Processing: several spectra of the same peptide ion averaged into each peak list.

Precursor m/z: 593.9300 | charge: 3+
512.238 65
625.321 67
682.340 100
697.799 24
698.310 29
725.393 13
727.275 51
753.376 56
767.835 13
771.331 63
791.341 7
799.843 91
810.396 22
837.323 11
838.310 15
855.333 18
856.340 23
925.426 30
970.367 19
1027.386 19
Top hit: RPEEIGAGDQGHM(ox)FGY - high
Modifications: oxidation on M13 | Explained intensity: 89% | Bond coverage: 10 of 15 | Residues whose order the peaks leave open: R1-E4, G11-M13
Fragment annotation:
512.238 65 b4
625.321 67 b5
682.340 100 b6
697.799 24 b13^2+
698.310 29 b13^2+ iso1
725.393 13 ?
727.275 51 y6
753.376 56 b7
767.835 13 ?
771.331 63 b14^2+
791.341 7 y7-64
799.843 91 b15^2+
810.396 22 b8
837.323 11 ?
838.310 15 y7-17
855.333 18 y7
856.340 23 ?
925.426 30 b9
970.367 19 ?
1027.386 19 y9

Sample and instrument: Taxon: Zea mays. The fragmentation method was CID.